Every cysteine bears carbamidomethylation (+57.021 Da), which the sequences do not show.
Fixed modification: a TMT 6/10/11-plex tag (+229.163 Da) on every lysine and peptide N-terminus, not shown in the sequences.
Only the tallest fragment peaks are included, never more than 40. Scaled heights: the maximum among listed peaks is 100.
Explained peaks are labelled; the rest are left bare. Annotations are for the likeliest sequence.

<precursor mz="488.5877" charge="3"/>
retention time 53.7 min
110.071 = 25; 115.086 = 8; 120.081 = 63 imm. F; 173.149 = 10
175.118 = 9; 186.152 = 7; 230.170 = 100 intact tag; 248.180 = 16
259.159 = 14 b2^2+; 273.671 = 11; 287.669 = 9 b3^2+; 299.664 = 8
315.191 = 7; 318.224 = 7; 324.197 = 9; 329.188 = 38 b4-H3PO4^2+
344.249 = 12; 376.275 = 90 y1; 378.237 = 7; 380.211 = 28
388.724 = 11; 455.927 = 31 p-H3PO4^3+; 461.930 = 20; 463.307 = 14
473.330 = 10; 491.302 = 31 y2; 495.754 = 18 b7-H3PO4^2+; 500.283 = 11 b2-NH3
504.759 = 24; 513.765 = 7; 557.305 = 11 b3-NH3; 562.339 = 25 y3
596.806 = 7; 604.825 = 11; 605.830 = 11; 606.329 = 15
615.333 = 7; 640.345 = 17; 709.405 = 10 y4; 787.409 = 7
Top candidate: MRGT(+79.97)FADK [99%]
PTMs: phosphorylation on T4
Formula: C55[13C]8H105N14[15N]2O19PS
Monoisotopic mass: 1462.7409 Da
Bond coverage: 6 of 7
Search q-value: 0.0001
Protein's organism: Homo sapiens

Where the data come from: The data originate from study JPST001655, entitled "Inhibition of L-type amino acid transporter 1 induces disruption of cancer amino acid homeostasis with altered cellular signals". The sample was prepared from Homo sapiens. The sample: material: biliary tract cancer cells; strain: KKU-100; time: 15 min; extract: Fe(III)-IMAC phosphopeptide enrichment. Enzyme used for proteolysis: trypsin. The spectra were recorded on Q Exactive.